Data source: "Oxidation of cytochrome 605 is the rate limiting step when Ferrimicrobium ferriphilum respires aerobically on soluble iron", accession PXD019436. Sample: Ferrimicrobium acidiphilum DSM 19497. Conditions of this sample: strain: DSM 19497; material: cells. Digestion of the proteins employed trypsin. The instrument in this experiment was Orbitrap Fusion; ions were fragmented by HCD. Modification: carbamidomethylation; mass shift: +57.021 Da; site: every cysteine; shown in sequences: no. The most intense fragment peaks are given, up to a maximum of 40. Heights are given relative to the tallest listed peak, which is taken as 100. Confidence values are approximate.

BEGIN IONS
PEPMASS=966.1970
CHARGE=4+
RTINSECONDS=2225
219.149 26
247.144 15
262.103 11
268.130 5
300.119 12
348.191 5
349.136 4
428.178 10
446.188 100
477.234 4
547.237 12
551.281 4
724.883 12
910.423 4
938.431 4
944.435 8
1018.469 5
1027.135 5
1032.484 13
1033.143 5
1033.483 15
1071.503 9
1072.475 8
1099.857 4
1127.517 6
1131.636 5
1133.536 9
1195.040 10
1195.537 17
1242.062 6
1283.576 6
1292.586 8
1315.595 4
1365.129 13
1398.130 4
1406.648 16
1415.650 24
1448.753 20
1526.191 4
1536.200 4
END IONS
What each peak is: y2 = 262.10 | y3 = 349.14 | y4 = 446.19 | y5 = 547.24 | y10 = 1032.48 | y11 = 1133.54 | b2 = 247.14 | b3 = 348.19 | b4 = 477.23 | b21^2 = 1195.04 | b24^2 = 1315.60 | b25^2 = 1365.13 | b25^3 = 910.42 | b26^2 = 1415.65 | y4-H2O = 428.18 | b26-H2O^2 = 1406.65 | a2 = 219.15 | internal DPS = 300.12 | y10 M+1 = 1033.48 | b21^2 M+1 = 1195.54
Suggested sequence: FVTEMNSYAQSLGLHHTHYGDPSGVTPSTLSTPSDQ
Confidence: strong, 90%
Runners-up: none
PTMs: none | Formula: C167H249N45O59S | Monoisotopic mass: 3860.7588 Da | Precursor mass error: +0.0 ppm | Bonds covered: 11 of 35 | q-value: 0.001 | From protein: D-alanyl-D-alanine carboxypeptidase (FEAC_08450, A0A0D8FWD0) | Position in protein: 191-226 | Taxon: Ferrimicrobium acidiphilum | Measured neutral mass: 3860.759 Da | Order not shown by the fragments: F1-V2, M5-D21, P22-G24, P27-S31, D35-Q36